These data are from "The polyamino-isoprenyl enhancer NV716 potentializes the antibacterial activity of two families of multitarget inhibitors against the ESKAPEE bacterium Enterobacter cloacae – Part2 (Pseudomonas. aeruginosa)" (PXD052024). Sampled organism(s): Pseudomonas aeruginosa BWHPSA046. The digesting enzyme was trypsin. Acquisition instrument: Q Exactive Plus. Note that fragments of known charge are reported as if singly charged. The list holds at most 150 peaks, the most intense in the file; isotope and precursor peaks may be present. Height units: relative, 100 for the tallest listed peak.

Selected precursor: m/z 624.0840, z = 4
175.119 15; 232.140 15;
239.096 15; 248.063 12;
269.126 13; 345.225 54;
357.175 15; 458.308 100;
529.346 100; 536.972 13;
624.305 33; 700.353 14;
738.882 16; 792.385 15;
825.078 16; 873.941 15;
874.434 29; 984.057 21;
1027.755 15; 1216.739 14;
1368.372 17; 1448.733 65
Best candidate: DLSQAIGQPLSDDPSRRQALIGR (possible, 60%)
Neutral mass: 2492.307 Da
Peak annotations: y1 (175.12), y2 (232.14), y3 (345.23), y4 (458.31), y5 (529.35)